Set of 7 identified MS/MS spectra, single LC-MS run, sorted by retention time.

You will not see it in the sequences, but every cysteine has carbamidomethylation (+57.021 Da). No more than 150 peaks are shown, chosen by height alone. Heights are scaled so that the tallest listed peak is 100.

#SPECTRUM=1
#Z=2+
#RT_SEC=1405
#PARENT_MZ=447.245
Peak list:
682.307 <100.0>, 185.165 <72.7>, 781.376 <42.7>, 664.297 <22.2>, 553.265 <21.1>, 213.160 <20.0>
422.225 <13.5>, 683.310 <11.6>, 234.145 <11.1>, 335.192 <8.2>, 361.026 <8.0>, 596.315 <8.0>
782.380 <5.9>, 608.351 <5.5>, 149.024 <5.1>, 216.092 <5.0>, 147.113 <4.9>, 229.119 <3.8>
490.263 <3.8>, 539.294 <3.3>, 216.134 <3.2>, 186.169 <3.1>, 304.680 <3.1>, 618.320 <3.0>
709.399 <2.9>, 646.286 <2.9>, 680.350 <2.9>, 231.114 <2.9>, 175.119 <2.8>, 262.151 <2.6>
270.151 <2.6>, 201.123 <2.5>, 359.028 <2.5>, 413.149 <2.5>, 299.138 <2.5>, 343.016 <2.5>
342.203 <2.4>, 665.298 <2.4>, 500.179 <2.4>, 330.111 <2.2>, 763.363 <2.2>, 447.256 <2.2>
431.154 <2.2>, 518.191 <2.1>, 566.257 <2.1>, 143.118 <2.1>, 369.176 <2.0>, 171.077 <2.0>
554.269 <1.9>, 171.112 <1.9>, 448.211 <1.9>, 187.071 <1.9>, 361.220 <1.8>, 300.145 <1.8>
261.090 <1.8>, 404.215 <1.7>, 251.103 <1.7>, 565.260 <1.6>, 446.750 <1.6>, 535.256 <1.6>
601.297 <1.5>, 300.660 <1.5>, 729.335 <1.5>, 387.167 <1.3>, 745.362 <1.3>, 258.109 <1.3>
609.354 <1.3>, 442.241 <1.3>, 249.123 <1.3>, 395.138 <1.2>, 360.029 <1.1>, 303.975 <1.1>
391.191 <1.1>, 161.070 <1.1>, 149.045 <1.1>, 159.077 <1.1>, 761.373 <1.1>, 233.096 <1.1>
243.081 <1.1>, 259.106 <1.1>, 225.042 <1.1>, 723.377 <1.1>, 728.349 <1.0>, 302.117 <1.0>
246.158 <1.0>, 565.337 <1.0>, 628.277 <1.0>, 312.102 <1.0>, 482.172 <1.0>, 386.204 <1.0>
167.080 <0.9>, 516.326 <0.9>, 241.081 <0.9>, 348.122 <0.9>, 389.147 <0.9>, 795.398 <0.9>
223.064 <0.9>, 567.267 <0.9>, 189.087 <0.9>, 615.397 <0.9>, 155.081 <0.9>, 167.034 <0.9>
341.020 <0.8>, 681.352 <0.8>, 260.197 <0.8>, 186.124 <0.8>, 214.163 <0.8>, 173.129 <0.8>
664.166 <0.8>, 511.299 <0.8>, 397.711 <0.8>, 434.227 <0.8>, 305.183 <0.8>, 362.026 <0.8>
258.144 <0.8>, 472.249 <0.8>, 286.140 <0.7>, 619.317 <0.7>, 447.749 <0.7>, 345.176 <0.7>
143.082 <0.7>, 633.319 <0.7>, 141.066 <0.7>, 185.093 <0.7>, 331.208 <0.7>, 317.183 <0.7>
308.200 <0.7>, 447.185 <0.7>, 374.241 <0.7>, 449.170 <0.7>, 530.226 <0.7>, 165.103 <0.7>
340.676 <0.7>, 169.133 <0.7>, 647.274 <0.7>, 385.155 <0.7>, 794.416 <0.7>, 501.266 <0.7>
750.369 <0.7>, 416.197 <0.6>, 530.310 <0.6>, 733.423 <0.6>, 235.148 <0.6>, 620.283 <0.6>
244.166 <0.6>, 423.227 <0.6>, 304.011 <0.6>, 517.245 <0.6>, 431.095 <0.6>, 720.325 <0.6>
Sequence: GLDPPAPAR
Certainty: 0.90
Modified residues: none
Cleavages seen: 5 of 8
Protein: Zinc finger protein 40 (HIVEP1, A0A3Q1M1T1)
Measured neutral mass: 892.475 Da
Order not fixed by the main ion series: G1-L2, P5-P7
Assigned peaks: 608.351 = y6, 304.680 = y6++, 175.119 = y1, 143.118 = a2, 171.112 = b2, 609.354 = y6 isotope, 723.377 = y7, 246.158 = y2, 511.299 = y5, 305.183 = y6++ isotope, 258.144 = a3, 286.140 = b3

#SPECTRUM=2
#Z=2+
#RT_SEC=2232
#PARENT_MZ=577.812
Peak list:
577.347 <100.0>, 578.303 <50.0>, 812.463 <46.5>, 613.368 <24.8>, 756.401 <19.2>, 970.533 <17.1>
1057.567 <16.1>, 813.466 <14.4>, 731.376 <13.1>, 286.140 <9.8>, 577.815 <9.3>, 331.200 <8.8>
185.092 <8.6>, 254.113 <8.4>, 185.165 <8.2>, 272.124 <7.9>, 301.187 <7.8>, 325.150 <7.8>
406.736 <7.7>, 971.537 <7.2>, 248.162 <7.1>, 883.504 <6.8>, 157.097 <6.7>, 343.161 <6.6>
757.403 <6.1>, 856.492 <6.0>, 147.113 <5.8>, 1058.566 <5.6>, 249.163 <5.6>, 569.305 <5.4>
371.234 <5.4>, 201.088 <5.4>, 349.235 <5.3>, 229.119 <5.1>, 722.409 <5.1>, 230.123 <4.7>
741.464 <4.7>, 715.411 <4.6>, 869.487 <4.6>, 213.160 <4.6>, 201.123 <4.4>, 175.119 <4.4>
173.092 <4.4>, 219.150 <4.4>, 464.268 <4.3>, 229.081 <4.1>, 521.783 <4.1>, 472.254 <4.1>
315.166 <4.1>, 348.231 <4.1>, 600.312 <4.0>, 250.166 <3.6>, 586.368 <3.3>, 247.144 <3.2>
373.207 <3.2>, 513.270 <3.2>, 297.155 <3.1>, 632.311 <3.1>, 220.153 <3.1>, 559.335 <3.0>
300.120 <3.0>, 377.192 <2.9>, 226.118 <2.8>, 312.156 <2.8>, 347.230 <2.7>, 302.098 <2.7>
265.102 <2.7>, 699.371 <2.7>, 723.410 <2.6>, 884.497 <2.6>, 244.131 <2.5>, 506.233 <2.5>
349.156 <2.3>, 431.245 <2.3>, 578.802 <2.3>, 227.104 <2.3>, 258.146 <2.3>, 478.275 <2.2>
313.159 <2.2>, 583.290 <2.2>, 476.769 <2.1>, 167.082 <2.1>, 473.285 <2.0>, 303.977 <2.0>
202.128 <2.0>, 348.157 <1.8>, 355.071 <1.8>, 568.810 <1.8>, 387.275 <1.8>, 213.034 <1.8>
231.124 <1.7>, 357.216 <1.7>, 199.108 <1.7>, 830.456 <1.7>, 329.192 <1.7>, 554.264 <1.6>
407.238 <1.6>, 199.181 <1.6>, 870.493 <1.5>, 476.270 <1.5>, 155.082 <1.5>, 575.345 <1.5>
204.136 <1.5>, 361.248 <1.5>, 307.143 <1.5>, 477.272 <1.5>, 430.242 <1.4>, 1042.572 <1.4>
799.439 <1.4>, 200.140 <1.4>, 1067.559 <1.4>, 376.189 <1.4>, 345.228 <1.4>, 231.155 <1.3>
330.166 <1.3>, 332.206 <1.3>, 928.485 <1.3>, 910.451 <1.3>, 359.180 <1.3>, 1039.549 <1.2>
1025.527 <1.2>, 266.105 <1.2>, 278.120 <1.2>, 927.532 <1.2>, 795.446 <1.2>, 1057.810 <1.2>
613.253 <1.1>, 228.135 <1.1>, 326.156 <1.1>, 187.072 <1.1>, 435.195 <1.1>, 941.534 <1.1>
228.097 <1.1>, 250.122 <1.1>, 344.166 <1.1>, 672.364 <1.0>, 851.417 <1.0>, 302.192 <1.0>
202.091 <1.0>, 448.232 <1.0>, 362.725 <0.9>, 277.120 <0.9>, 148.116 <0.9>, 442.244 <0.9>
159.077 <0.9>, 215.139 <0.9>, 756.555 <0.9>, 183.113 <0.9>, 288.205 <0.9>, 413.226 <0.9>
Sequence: GDIIGVQGNPGK
Certainty: 0.98
Modified residues: none
Cleavages seen: 8 of 11
Measured neutral mass: 1153.609 Da
Order not fixed by the main ion series: G1-I3, G8-N9
Assigned peaks: 756.401 = y8, 286.140 = b3, 577.815 = precursor++, 301.187 = y3, 757.403 = y8 isotope, 147.113 = y1, 569.305 = precursor-NH3++, 869.487 = y9, 472.254 = y5, 600.312 = y6, 699.371 = y7, 258.146 = a3, 583.290 = y6-NH3, 568.810 = precursor-H2O++, 870.493 = y9 isotope, 204.136 = y2, 302.192 = y3 isotope, 148.116 = y1 isotope
Likely interfering peptide: PSSAPELQAVR (2+), giving 175.119 = y1, 185.092 = b2, 272.124 = b3, 343.161 = b4, 473.285 = y4, 586.368 = y5, 715.411 = y6, 812.463 = y7, 883.504 = y8, 970.533 = y9, 1057.567 = y10

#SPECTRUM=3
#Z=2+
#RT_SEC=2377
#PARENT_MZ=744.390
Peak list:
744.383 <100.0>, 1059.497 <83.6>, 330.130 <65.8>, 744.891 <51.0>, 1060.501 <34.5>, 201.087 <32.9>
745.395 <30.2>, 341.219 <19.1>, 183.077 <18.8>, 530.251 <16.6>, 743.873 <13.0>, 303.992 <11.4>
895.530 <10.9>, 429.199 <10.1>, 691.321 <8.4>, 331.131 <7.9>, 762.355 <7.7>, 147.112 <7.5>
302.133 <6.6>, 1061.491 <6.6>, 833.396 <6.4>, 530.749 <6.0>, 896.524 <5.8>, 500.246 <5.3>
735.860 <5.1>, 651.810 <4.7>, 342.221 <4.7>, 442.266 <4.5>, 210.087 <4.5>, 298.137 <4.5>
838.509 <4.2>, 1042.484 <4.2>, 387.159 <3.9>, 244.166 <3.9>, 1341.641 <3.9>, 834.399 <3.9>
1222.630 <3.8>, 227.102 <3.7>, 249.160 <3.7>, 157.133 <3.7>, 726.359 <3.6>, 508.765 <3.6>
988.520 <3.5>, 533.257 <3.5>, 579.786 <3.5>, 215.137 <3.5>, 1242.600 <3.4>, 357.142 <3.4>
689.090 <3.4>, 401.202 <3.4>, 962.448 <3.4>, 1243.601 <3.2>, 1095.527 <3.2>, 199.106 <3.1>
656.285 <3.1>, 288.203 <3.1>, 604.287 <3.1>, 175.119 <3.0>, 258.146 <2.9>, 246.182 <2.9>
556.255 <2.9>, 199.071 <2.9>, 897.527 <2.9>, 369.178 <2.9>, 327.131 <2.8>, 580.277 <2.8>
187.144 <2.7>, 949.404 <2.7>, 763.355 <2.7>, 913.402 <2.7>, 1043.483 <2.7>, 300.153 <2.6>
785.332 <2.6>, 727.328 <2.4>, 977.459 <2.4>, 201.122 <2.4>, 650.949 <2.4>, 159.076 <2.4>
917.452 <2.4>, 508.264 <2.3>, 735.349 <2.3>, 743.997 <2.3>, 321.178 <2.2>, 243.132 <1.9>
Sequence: RDDIPSTQESLVK
Certainty: 0.90
Modified residues: none
Cleavages seen: 5 of 12
Protein: Transforming growth factor beta receptor type 3 (TGFBR3, A0A3Q1M0W4)
Measured neutral mass: 1486.765 Da
Order not fixed by the main ion series: R1-D3, P5-E9, S10-L11
Assigned peaks: 744.383 = precursor++, 744.891 = precursor++ isotope, 745.395 = precursor++ 2nd isotope, 147.112 = y1, 500.246 = b4, 735.860 = precursor-NH3++, 1042.484 = b9, 387.159 = b3, 1341.641 = b12, 988.520 = y9, 1242.600 = b11, 1243.601 = b11 isotope, 246.182 = y2, 556.255 = b10-H2O++, 580.277 = b5-NH3, 1043.483 = b9 isotope

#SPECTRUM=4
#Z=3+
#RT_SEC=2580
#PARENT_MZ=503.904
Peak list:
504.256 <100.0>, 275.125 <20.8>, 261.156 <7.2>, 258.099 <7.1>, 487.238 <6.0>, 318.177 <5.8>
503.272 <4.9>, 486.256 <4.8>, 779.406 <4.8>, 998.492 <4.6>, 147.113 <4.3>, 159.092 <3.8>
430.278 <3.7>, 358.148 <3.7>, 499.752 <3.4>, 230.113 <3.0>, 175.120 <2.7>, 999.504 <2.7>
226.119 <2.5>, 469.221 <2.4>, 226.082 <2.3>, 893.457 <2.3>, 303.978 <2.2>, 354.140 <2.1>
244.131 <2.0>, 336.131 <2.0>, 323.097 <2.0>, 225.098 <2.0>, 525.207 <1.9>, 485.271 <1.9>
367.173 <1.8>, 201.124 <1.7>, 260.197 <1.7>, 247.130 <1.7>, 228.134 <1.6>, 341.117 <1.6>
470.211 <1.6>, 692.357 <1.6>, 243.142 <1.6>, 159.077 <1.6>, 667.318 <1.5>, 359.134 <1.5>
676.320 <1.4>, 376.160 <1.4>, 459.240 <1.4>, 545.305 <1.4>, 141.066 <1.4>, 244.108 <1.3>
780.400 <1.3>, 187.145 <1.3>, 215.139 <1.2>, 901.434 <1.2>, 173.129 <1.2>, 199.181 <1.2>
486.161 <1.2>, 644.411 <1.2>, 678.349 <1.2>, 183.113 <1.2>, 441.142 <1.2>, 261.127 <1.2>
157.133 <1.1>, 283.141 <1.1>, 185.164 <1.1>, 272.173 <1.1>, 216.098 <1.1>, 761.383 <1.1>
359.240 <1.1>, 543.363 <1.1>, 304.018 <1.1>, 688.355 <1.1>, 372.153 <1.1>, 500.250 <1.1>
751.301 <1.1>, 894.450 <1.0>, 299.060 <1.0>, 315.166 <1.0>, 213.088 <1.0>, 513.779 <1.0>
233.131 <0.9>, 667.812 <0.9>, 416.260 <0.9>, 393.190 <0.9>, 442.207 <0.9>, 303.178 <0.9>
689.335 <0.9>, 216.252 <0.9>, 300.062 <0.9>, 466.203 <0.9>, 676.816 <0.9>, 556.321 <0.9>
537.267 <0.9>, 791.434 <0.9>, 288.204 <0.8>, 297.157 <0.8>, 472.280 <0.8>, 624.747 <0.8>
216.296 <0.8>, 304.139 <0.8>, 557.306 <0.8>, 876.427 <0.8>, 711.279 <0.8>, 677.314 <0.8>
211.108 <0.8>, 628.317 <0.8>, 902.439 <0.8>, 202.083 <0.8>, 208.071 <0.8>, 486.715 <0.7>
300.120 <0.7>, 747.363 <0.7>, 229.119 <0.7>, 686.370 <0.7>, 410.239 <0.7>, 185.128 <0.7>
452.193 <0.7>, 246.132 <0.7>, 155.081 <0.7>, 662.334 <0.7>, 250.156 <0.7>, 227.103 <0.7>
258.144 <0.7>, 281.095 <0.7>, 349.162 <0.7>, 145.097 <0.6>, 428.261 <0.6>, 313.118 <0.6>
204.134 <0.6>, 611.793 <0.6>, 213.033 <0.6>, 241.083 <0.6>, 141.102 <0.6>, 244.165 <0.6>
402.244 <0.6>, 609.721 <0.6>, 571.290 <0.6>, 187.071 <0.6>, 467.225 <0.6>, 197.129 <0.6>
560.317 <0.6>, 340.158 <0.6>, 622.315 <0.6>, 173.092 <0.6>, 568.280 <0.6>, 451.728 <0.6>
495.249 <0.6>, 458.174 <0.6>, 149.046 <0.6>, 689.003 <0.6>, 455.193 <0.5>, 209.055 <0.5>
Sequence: GTESHPPEDNWLK
Certainty: 0.90
Modified residues: none
Cleavages seen: 8 of 12
Protein: TGF-beta-activated kinase 1 and MAP3K7-binding protein 1 (TAB1, A0A3Q1LT51)
Measured neutral mass: 1508.690 Da
Order not fixed by the main ion series: G1-T2, P7-D9, N10-W11
Assigned peaks: 998.492 = y8, 147.113 = y1, 159.092 = imm W, 499.752 = y8++, 999.504 = y8 isotope, 260.197 = y2, 159.077 = b2, 667.318 = y11-H2O++, 676.320 = y11++, 141.066 = b2-H2O, 901.434 = y7, 500.250 = y8++ isotope, 676.816 = y11++ isotope, 677.314 = y11++ 2nd isotope, 902.439 = y7 isotope, 611.793 = y10++, 560.317 = y4, 568.280 = y9++

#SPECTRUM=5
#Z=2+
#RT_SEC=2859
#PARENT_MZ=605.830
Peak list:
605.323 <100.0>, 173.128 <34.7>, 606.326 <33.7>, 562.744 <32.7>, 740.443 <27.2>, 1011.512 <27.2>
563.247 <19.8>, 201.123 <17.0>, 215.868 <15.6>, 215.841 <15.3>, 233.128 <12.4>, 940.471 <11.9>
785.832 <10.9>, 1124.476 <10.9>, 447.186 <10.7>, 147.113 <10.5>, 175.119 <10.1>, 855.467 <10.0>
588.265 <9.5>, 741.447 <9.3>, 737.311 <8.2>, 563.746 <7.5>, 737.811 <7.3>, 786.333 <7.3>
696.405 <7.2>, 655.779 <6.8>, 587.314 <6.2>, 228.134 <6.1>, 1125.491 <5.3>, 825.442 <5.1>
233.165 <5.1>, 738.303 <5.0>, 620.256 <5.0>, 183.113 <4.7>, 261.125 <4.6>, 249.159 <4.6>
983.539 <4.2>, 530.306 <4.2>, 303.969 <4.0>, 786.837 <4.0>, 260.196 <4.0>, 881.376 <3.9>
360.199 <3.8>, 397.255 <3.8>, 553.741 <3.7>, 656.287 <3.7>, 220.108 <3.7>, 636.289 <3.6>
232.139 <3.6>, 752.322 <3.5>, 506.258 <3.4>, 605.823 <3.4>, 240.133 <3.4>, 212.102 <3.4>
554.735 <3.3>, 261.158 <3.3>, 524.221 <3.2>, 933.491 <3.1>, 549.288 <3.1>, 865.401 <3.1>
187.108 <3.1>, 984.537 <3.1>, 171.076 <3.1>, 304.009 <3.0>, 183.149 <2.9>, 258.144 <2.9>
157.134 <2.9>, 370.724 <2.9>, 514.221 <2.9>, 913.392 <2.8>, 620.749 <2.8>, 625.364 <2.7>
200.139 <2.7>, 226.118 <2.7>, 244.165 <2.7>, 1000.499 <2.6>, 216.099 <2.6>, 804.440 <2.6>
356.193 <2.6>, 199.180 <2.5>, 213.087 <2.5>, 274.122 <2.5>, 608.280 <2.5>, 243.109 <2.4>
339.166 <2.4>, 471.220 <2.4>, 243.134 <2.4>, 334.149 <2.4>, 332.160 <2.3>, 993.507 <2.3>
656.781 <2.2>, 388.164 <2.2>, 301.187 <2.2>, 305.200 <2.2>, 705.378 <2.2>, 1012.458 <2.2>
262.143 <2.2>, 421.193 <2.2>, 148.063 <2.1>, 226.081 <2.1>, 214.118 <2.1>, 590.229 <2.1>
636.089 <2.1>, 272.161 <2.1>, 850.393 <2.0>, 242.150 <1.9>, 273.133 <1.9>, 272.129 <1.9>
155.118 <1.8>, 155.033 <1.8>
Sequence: INQDPLGIQGR
Certainty: 0.99
Modified residues: none
Cleavages seen: 8 of 10
Protein: Alpha-N-acetylgalactosaminidase (NAGA, Q58DH9)
Measured neutral mass: 1209.645 Da
Order not fixed by the main ion series: P5-L6, G7-I8
Assigned peaks: 740.443 = y7, 175.119 = y1, 855.467 = y8, 741.447 = y7 isotope, 228.134 = b2, 530.306 = y5, 360.199 = y3, 232.139 = y2, 549.288 = y10++, 370.724 = y7++, 200.139 = a2, 356.193 = b3, 339.166 = b3-NH3, 471.220 = b4

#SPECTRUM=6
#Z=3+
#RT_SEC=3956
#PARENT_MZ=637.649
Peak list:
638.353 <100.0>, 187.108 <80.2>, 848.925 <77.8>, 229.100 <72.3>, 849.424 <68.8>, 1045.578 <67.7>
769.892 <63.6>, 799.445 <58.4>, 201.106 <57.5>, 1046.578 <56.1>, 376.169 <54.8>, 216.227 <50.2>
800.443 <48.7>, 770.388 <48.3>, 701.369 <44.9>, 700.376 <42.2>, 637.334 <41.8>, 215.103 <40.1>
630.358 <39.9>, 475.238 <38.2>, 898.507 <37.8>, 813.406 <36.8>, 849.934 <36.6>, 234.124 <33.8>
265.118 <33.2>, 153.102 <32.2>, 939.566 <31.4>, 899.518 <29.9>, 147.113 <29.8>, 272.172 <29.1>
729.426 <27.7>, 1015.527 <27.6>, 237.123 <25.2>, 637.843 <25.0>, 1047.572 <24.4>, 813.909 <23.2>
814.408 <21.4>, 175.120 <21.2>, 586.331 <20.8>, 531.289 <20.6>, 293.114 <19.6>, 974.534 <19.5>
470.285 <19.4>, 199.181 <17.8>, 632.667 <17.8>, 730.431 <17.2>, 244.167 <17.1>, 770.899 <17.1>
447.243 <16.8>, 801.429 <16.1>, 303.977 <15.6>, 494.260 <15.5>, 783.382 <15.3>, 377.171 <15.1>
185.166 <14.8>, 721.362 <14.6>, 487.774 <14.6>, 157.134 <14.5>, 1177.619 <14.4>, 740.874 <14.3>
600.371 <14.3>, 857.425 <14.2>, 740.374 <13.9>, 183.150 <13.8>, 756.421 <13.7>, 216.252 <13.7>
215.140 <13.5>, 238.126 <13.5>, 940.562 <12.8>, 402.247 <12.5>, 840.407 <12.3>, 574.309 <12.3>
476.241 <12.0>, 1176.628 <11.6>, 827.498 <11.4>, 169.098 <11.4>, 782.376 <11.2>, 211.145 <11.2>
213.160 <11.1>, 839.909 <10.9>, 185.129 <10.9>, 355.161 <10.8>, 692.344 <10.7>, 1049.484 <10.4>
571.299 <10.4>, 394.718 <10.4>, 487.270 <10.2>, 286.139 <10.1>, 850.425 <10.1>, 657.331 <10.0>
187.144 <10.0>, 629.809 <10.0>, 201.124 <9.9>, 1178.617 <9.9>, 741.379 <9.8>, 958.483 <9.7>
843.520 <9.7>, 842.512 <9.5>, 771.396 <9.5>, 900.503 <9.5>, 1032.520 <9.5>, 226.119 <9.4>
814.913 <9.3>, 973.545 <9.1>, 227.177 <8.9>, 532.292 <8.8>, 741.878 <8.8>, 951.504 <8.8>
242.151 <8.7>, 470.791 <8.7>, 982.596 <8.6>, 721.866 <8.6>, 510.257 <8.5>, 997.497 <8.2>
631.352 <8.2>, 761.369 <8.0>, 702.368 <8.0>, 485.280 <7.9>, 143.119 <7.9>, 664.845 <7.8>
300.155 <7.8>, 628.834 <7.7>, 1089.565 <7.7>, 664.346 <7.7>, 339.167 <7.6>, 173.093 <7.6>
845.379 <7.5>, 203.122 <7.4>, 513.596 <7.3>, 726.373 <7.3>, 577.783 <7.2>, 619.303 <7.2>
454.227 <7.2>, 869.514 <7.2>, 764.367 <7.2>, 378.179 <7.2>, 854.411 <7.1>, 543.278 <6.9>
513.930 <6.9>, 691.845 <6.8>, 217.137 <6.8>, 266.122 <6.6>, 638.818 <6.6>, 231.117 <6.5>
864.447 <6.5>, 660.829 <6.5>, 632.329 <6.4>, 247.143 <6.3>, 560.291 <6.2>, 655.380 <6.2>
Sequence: DVASPNWNVLPEEERR
Certainty: 0.90
Modified residues: none
Cleavages seen: 7 of 15
Protein: Tubulin-specific chaperone C (TBCC, Q3SZE9)
Measured neutral mass: 1909.925 Da
Order not fixed by the main ion series: D1-V2, N8-R15
Assigned peaks: 187.108 = a2, 848.925 = y14++, 849.424 = y14++ isotope, 769.892 = y12++, 770.388 = y12++ isotope, 215.103 = b2, 813.406 = y13++, 813.909 = y13++ isotope, 814.408 = y13++ 2nd isotope, 175.120 = y1, 721.362 = y11++, 840.407 = y14-NH3++, 839.909 = y14-H2O++, 355.161 = b4-H2O, 571.299 = y9++, 286.139 = b3, 814.913 = y13++ 3rd isotope, 721.866 = y11++ isotope, 761.369 = y12-NH3++, 664.845 = y10++ isotope, 664.346 = y10++
Likely interfering peptide: PMFVVNTNVPR (2+), giving 229.100 = b2, 272.172 = y2, 376.169 = b3, 475.238 = b4, 574.309 = b5, 586.331 = y5, 700.376 = y6, 799.445 = y7, 898.507 = y8, 1045.578 = y9, 1176.628 = y10

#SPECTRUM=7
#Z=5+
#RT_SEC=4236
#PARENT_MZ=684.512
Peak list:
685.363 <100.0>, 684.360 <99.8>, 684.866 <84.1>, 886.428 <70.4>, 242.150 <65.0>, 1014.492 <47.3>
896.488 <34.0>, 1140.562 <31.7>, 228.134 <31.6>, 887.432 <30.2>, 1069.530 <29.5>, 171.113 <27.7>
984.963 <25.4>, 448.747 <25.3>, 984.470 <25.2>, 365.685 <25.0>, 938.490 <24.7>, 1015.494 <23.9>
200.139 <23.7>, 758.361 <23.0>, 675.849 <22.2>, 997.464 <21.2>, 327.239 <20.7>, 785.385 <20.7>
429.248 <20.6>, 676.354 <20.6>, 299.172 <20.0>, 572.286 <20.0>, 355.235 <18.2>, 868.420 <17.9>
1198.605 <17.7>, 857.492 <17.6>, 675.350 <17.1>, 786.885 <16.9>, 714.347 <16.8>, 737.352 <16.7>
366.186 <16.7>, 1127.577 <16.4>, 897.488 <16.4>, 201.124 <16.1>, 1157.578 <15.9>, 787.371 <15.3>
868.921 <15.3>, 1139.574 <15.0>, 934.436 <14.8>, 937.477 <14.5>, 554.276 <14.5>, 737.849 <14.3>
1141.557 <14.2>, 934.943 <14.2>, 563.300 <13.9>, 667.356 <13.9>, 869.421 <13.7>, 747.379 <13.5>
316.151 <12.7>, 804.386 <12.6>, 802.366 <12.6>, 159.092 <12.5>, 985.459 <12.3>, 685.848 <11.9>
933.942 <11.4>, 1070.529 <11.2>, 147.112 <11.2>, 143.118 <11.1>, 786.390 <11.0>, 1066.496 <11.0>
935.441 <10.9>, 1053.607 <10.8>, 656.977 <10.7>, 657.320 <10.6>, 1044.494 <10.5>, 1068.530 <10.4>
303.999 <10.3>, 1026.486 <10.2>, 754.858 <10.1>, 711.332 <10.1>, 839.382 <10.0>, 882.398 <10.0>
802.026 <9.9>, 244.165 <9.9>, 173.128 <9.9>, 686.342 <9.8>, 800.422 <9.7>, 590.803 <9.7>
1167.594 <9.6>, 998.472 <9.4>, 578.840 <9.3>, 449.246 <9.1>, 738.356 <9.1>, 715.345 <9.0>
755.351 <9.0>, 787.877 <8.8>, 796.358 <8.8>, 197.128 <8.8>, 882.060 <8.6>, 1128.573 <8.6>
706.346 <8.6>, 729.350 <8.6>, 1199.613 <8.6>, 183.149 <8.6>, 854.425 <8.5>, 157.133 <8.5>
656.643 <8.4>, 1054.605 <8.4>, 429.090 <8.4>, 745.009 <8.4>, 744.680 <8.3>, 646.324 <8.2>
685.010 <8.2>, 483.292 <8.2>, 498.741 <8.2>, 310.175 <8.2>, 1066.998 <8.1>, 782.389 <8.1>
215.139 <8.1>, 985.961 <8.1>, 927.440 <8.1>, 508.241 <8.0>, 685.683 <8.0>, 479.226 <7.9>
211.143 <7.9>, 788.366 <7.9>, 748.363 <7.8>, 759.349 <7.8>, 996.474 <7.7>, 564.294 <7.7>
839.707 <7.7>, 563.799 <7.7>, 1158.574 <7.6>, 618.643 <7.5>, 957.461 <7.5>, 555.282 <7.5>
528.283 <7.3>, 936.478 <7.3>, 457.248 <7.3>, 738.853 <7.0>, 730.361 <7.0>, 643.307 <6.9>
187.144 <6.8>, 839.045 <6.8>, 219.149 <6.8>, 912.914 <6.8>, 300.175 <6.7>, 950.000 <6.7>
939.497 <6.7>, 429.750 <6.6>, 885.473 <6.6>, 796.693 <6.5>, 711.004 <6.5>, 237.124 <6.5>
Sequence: VDRNSWQEGDTYTCVVMHEALHNHYTQK
Certainty: 0.90
Modified residues: only the fixed ones
Cleavages seen: 12 of 27
Measured neutral mass: 3417.524 Da
Order not fixed by the main ion series: V1-S5, G9-D10, C14-V15, M17-L21, H22-Q27
Assigned peaks: 886.428 = b7, 887.432 = b7 isotope, 984.963 = y16++ isotope, 984.470 = y16++, 758.361 = b6, 997.464 = b8-H2O, 572.286 = b5, 868.420 = b7-H2O, 934.436 = y15++ isotope, 554.276 = b5-H2O, 934.943 = y15++ 2nd isotope, 869.421 = b7-H2O isotope, 804.386 = y13++, 802.366 = y20+++ isotope, 159.092 = imm W, 985.459 = y16++ 2nd isotope, 933.942 = y15++, 147.112 = y1, 935.441 = y15++ 3rd isotope, 656.977 = y16+++ isotope, 754.858 = y12++, 711.332 = y17+++ isotope, 802.026 = y20+++, 998.472 = b8-H2O isotope, 656.643 = y16+++, 745.009 = y18+++ isotope, 744.680 = y18+++, 985.961 = y16++ 3rd isotope, 927.440 = y7, 508.241 = b8++, 555.282 = b5-H2O isotope, 730.361 = a6, 711.004 = y17+++
Likely interfering peptide: VAALQTAADAFYK (2+), giving 171.113 = b2, 242.150 = b3, 310.175 = y2, 355.235 = b4, 457.248 = y3, 483.292 = b5, 528.283 = y4, 643.307 = y5, 714.347 = y6, 785.385 = y7, 1014.492 = y9, 1127.577 = y10, 1198.605 = y11

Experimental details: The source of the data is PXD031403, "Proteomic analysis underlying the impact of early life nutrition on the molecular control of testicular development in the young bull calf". The origin of the sample is Bos taurus. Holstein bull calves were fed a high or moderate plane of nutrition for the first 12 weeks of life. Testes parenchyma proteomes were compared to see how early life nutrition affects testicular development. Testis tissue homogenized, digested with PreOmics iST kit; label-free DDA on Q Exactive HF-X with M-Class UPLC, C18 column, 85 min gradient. The peptides result from digestion with trypsin. The method of fragmentation was HCD.